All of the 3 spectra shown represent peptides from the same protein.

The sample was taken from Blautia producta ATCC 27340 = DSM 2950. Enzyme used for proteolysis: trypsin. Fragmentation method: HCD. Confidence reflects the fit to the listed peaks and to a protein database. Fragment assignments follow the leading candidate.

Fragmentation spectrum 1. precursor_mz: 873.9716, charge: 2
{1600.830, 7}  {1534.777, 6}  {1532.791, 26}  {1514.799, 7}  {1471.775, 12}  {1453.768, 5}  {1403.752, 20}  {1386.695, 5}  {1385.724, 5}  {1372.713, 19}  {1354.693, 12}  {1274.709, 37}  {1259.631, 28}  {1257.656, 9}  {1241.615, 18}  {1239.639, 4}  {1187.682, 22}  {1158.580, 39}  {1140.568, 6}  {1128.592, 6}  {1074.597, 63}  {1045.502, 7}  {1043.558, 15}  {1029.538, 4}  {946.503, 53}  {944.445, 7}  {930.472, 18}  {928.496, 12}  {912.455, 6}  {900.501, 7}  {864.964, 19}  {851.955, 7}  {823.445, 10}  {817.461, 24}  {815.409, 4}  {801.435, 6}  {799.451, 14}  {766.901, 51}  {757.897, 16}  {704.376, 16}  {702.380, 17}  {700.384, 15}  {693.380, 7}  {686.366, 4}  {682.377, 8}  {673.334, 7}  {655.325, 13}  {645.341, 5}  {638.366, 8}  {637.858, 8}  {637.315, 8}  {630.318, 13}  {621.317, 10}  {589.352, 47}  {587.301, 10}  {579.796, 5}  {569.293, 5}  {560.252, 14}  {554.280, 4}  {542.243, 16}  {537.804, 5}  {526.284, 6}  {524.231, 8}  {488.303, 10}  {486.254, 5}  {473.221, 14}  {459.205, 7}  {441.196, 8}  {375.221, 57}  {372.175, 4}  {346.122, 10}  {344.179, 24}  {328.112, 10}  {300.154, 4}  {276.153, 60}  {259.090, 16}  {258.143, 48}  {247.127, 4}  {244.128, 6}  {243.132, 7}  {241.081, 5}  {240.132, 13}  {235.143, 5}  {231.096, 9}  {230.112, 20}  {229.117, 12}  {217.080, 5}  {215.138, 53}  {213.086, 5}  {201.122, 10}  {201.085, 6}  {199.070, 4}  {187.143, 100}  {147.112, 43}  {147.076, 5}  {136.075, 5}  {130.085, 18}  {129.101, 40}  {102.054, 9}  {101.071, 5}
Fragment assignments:
- y1, 147.112
- y2, 276.153
- y3, 375.221
- y4, 488.303
- y5, 589.352
- y6, 704.376
- y7, 817.461
- y8, 946.503
- y9, 1074.597
- y9++, 537.804
- y10, 1187.682
- y11, 1274.709
- y11++, 637.858
- y12, 1403.752
- y12++, 702.380
- y13, 1532.791
- y13++, 766.901
- y14++, 823.445
- b2, 215.138
- b3, 344.179
- b4, 473.221
- b5, 560.252
- b6, 673.334
- b7, 801.435
- b8, 930.472
- b9, 1043.558
- b10, 1158.580
- b10++, 579.796
- b11, 1259.631
- b11++, 630.318
- b12, 1372.713
- b13, 1471.775
- b14, 1600.830
- y1-H2O, 129.101
- y1-NH3, 130.085
- y2-H2O, 258.143
- y6-H2O, 686.366
- y7-H2O, 799.451
- y8-H2O, 928.496
- y12-H2O++, 693.380
- y13-H2O++, 757.897
- b5-H2O, 542.243
- b6-H2O, 655.325
- b8-H2O, 912.455
- b10-H2O, 1140.568
- b11-H2O, 1241.615
- b11-H2O++, 621.317
- b12-H2O, 1354.693
- b13-H2O, 1453.768
- a2, 187.143
- a6, 645.341
- p-H2O++, 864.964
- int. ES-H2O, 199.070
- int. SL, 201.122
- int. ES, 217.080
- int. LD, 229.117
- int. EE-CO, 231.096
- int. EE-H2O, 241.081
- int. IE, 243.132
- int. EE, 259.090
- int. EES-H2O, 328.112
- int. EES, 346.122
- int. IEE, 372.175
- int. IEES, 459.205
- int. KELD, 486.254
- Imm-E, 102.054
Rank 1: TIEESLKELDTIVEK, very high

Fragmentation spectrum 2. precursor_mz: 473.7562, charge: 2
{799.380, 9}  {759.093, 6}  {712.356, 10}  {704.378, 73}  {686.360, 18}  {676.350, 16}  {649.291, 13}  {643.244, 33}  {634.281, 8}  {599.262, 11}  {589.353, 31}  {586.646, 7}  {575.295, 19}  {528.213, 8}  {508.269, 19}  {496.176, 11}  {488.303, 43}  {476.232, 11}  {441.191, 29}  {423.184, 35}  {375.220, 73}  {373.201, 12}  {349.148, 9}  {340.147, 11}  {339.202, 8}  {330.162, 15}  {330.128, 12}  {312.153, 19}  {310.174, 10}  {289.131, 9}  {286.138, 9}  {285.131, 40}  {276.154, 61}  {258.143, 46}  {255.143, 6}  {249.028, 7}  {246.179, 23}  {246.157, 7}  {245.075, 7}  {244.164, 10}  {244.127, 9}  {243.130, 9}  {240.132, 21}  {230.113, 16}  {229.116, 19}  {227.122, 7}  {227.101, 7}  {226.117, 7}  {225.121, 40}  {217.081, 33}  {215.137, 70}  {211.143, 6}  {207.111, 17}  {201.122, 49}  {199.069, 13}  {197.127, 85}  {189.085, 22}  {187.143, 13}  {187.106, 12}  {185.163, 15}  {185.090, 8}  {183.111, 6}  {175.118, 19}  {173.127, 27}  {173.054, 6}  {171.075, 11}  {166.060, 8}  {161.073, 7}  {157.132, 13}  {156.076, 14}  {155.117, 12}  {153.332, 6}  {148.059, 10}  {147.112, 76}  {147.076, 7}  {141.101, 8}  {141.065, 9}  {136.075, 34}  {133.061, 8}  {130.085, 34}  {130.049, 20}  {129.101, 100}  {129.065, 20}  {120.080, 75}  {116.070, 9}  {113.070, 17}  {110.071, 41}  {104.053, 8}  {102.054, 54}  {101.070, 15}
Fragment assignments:
- y1, 147.112
- y2, 276.154
- y3, 375.220
- y4, 488.303
- y5, 589.353
- y6, 704.378
- b2, 243.130
- y1-H2O, 129.101
- y1-NH3, 130.085
- y2-H2O, 258.143
- y6-H2O, 686.360
- b2-H2O, 225.121
- b3-H2O, 340.147
- b4-H2O, 441.191
- a1, 102.054
- a2, 215.137
- a3, 330.162
Rank 1: ELDTIVEK, very high

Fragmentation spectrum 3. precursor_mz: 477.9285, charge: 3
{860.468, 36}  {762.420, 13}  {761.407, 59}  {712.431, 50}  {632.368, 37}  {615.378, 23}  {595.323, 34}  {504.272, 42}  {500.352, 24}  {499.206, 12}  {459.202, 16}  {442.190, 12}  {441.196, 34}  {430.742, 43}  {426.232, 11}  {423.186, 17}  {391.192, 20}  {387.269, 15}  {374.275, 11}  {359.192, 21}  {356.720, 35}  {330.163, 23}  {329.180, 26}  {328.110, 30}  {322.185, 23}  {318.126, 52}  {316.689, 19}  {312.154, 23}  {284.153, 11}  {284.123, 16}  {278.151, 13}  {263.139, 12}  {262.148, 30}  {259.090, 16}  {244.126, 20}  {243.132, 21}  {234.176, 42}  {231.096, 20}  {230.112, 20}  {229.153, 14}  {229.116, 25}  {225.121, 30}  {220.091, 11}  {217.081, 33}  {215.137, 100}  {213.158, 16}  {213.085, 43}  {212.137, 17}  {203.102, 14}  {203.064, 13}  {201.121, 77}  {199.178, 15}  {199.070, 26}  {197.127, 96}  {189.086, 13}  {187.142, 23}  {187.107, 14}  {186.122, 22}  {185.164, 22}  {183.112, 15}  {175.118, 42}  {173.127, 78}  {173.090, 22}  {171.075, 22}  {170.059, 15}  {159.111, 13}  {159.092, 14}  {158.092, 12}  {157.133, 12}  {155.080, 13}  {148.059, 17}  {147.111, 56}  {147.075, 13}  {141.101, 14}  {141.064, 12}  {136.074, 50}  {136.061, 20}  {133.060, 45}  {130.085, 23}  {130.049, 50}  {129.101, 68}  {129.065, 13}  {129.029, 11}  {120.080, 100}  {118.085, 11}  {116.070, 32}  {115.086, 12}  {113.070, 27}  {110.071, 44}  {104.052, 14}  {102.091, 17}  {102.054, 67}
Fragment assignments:
- y1, 175.118
- y2, 262.148
- y3, 391.192
- y4, 504.272
- y5, 632.368
- y5++, 316.689
- y6, 761.407
- y7, 860.468
- y7++, 430.742
- y10++, 595.323
- b2, 243.132
- b4, 459.202
- y1-NH3, 158.092
- y4-NH3++, 244.126
- b2-H2O, 225.121
- b4-H2O, 441.196
- a1, 102.054
- a2, 215.137
- a3, 330.163
Rank 1: ELDTIVEKLESR, very high

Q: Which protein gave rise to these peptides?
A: Exodeoxyribonuclease 7 small subunit (xseB, A0ABX6JFU4).

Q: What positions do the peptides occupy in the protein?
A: TIEESLKELDTIVEK (11-25), ELDTIVEK (18-25), ELDTIVEKLESR (18-29).

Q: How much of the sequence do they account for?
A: The covered part amounts to 19 of 73 residues (26%).